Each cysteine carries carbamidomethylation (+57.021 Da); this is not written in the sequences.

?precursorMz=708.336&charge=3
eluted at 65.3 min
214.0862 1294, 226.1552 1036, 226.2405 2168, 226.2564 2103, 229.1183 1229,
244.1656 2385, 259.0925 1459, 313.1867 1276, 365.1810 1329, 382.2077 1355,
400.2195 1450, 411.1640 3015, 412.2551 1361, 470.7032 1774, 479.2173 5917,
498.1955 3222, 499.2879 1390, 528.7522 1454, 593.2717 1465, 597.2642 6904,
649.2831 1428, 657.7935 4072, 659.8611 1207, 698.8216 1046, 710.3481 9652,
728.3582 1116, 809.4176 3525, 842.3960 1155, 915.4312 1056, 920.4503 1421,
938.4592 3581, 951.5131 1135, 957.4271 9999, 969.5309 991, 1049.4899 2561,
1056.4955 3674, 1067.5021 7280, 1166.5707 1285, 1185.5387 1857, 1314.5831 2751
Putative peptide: KPSVSDNNDVEEVLVSS[+79.9663]PK (95%)
Molecular formula: C86H144N23O37P
Matched intensity: 89%
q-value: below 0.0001
Neutral mass: 2121.986 Da
Residues whose order the peaks leave open: K1-P2, D6-N7, P18-K19
Labelled peaks: y2 244.1656, y3 411.1640, y4 498.1955, y5 597.2642, y6 710.3481, y7 809.4176, y8 938.4592, y9 1067.5021, y10 1166.5707, b2 226.1552, b3 313.1867, b4 412.2551, b5 499.2879, b7 728.3582, b8 842.3960, b9 957.4271, b9++ 479.2173, b10 1056.4955, b10++ 528.7522, b11 1185.5387, b11++ 593.2717, b12 1314.5831, b12++ 657.7935, y4-H3PO4 400.2195, y8-H2O 920.4503, y9-H3PO4 969.5309, y9-H2O 1049.4899, b9-NH3++ 470.7032, b12-NH3++ 649.2831, b13-NH3++ 698.8216, VE internal 229.1183, EE internal 259.0925

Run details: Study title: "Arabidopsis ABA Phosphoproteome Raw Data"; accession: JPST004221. This sample is of Arabidopsis thaliana origin. The peptides come from proteins digested with trypsin. Instrument and fragmentation method: Q Exactive, HCD.